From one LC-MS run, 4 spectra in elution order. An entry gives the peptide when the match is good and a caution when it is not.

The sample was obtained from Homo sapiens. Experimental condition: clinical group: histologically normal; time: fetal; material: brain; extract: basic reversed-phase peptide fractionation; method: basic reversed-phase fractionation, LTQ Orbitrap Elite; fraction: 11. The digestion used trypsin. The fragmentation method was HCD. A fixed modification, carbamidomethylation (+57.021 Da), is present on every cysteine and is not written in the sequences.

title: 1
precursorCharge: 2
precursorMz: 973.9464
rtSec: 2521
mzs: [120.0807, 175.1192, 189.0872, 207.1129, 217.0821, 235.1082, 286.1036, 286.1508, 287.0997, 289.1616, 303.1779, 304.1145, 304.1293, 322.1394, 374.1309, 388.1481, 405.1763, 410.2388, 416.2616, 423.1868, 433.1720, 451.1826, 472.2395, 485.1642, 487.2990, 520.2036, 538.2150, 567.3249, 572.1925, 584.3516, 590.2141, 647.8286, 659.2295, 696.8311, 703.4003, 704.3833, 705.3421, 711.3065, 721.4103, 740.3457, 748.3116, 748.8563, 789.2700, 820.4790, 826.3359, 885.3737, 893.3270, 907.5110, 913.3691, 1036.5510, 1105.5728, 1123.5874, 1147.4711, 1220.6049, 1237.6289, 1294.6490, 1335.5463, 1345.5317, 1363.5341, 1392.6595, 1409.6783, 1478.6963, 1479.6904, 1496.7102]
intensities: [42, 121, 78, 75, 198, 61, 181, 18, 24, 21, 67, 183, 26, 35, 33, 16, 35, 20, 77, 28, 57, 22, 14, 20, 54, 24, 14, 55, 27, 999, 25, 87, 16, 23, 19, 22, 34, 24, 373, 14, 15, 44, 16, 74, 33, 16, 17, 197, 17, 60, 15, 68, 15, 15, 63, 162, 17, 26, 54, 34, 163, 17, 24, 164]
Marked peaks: 175.1192 [y1 +R], 303.1779 [y2 +Q], 416.2616 [y3 +L], 487.2990 [y4 +A], 584.3516 [y5 +P], 721.4103 [y6 +H], 820.4790 [y7 +V], 907.5110 [y8 +S], 1036.5510 [y9 +E], 1123.5874 [y10 +S], 1237.6289 [y11 +N], 1294.6490 [y12 +G], 647.8286 [y12++], 1409.6783 [y13 +N[+0.9840]], 705.3421 [y13++], 1496.7102 [y14 +S], 748.8563 [y14++], 217.0821 [b2 +SE], 304.1145 [b3 +S], 451.1826 [b4 +F], 538.2150 [b5 +S], 1363.5341 [b13], 286.1508 [y2-NH3], 567.3249 [y5-NH3], 704.3833 [y6-NH3], 1105.5728 [y10-H2O], 1220.6049 [y11-NH3], 1392.6595 [y13-NH3], 696.8311 [y13-NH3++], 1478.6963 [y14-H2O], 1479.6904 [y14-NH3], 740.3457 [y14-NH3++], 286.1036 [b3-H2O], 433.1720 [b4-H2O], 520.2036 [b5-H2O], 893.3270 [b9-H2O], 1345.5317 [b13-H2O], 189.0872 [a2], 423.1868 [a4], 1335.5463 [a13], 207.1129 [internal-SF-CO], 235.1082 [internal-SF], 287.0997 [internal-N[+0.9840]GN], 304.1293 [internal-SFS-H2O], 322.1394 [internal-SFS], 374.1309 [internal-SN[+0.9840]GN], 388.1481 [internal-GNSE], 410.2388 [internal-PALQ], 120.0807 [imm F]
Interpretation: SESFSN[+0.9840]GNSESVHPALQR - firm
Share of listed intensity explained: 93% | Bond coverage: 16 of 17 | From protein: Mitogen-activated protein kinase kinase kinase kinase 4 (MAP4K4, O95819) | Position in protein: 600-617 | Measured neutral mass: 1945.878 Da | Residues whose order the peaks leave open: S1-E2

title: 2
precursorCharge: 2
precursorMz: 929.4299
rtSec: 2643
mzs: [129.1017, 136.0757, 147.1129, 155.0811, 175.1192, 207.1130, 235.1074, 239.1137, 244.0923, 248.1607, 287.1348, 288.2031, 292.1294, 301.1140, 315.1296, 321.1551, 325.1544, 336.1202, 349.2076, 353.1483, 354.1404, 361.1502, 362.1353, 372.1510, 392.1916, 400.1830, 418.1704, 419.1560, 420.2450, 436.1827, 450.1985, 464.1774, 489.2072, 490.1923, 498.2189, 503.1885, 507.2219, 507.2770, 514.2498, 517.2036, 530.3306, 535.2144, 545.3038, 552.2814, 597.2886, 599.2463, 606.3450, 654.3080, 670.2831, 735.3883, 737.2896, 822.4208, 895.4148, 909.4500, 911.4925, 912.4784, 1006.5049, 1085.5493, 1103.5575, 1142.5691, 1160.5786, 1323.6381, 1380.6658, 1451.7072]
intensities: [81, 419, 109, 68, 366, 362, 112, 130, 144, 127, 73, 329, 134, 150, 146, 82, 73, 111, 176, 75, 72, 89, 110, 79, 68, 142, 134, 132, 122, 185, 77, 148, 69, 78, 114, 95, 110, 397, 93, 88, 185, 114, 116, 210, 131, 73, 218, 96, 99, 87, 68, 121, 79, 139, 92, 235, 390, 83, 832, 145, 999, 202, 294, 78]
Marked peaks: 147.1129 [y1 +K], 248.1607 [y2 +T], 349.2076 [y3 +T], 420.2450 [y4 +A], 507.2770 [y5 +S], 606.3450 [y6 +V], 735.3883 [y7 +E], 822.4208 [y8 +S], 909.4500 [y9 +S], 1006.5049 [y10 +P], 1103.5575 [y11 +P], 552.2814 [y11++], 1160.5786 [y12 +G], 1323.6381 [y13 +Y], 1380.6658 [y14 +G], 1451.7072 [y15 +A], 235.1074 [b2 +AY], 535.2144 [b6], 129.1017 [y1-H2O], 1085.5493 [y11-H2O], 1142.5691 [y12-H2O], 517.2036 [b6-H2O], 737.2896 [b8-H2O], 207.1130 [a2], 507.2219 [a6], 155.0811 [internal-GP], 244.0923 [internal-N[+0.9840]GA], 292.1294 [internal-AGY], 301.1140 [internal-N[+0.9840]GAG], 336.1202 [internal-YN[+0.9840]G], 498.2189 [internal-PPSSE], 597.2886 [internal-PPSSEV], 136.0757 [imm Y]
Interpretation: AYN[+0.9840]GAGYGPPSSEVSATTK - firm
Share of listed intensity explained: 64% | Bond coverage: 16 of 18 | From protein: Contactin-5 (CNTN5, O94779) | Position in protein: 952-970 | Measured neutral mass: 1856.845 Da | Residues whose order the peaks leave open: A1-Y2, N3-G4

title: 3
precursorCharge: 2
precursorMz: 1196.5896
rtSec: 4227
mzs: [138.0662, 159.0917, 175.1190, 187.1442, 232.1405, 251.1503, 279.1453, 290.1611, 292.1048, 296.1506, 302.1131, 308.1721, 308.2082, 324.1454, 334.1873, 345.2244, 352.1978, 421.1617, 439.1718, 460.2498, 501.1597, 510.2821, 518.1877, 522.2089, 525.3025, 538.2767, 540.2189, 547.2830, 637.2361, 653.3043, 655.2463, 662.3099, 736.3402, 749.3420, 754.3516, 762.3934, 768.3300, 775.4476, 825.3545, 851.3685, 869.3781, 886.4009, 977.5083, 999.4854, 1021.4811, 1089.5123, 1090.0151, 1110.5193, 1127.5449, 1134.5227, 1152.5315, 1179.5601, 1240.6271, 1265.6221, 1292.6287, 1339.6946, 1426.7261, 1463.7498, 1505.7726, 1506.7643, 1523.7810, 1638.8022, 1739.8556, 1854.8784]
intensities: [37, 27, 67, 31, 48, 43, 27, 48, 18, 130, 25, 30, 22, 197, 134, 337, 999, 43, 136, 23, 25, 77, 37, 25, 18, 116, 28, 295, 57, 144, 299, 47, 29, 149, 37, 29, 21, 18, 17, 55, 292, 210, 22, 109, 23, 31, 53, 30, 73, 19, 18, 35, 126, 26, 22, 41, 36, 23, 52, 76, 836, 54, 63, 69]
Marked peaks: 175.1190 [y1 +R], 232.1405 [y2 +G], 345.2244 [y3 +L], 460.2498 [y4 +D], 547.2830 [y5 +S], 662.3099 [y6 +D], 749.3420 [y7 +S], 886.4009 [y8 +H], 999.4854 [y9 +L], 1127.5449 [y10 +Q], 1240.6271 [y11 +L], 1339.6946 [y12 +V], 1426.7261 [y13 +S], 1523.7810 [y14 +P], 762.3934 [y14++], 1638.8022 [y15 +D], 1739.8556 [y16 +T], 1854.8784 [y17 +D], 1089.5123 [y19++ +HW], 352.1978 [b3 +TLH], 538.2767 [b4 +W], 653.3043 [b5 +D], 754.3516 [b6 +T], 869.3781 [b7 +D], 1152.5315 [b10 +PSV], 1265.6221 [b11 +L], 1506.7643 [b13 +QL], 1110.5193 [y10-NH3], 1505.7726 [y14-H2O], 334.1873 [b3-H2O], 736.3402 [b6-H2O], 851.3685 [b7-H2O], 1134.5227 [b10-H2O], 187.1442 [a2], 510.2821 [a4], 251.1503 [internal-LH], 296.1506 [internal-HW-CO], 302.1131 [internal-WD], 324.1454 [internal-HW], 439.1718 [internal-HWD], 518.1877 [internal-WDTD], 525.3025 [internal-PSVLQ], 540.2189 [internal-HWDT], 159.0917 [imm W], 1090.0151 [y19++ isotope]
Interpretation: TLHWDTDPSVLQLHSDSDLGR - firm
Share of listed intensity explained: 87% | Bond coverage: 19 of 20 | From protein: Cytoplasmic dynein 1 intermediate chain 2 (DYNC1I2, Q13409) | Position in protein: 113-133 | Measured neutral mass: 2391.165 Da | Residues whose order the peaks leave open: T1-L2

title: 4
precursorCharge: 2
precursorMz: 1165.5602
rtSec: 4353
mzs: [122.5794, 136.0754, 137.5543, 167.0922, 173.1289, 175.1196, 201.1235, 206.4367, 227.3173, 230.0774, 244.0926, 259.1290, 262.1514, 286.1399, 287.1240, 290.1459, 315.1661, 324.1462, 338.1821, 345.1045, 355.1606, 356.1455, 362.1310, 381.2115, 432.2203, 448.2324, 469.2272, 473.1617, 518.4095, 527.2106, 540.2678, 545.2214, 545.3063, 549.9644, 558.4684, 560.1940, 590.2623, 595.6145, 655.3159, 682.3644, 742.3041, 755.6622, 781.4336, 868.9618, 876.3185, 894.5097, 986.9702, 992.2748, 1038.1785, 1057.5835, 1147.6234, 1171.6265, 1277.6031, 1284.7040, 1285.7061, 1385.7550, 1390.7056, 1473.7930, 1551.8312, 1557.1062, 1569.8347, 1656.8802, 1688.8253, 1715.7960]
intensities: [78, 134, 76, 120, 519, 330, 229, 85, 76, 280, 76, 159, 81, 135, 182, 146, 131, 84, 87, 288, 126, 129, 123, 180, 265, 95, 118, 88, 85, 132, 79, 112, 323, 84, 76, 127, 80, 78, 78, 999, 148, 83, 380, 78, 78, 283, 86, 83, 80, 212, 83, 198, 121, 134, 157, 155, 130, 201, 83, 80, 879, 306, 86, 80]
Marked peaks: 175.1196 [y1 +R], 432.2203 [y3 +QE], 545.3063 [y4 +L], 682.3644 [y5 +H], 781.4336 [y6 +V], 894.5097 [y7 +L], 1057.5835 [y8 +Y], 1171.6265 [y9 +N], 1284.7040 [y10 +L], 1385.7550 [y11 +T], 1569.8347 [y13 +PS], 1656.8802 [y14 +S], 201.1235 [b2 +TV], 315.1661 [b3 +N], 545.2214 [b5 +DD], 1551.8312 [y13-H2O], 527.2106 [b5-H2O], 742.3041 [b7-H2O], 173.1289 [a2], 230.0774 [internal-ND], 244.0926 [internal-DQ], 286.1399 [internal-PST], 345.1045 [internal-NDD], 473.1617 [internal-NDDQ], 136.0754 [imm Y], 1285.7061 [y10 isotope]
Interpretation: TVNDDQSPSTLNYLVHLQER picked at isotope +1 - fair; else TVNDDQ[+0.9840]SPSTLNYLVHLQER - speculative
From protein: Phosphatidylinositol 4-phosphate 3-kinase C2 domain-containing subunit beta (PIK3C2B, O00750) | Position in protein: 474-493 | Measured neutral mass: 2329.106 Da (M+1 peak)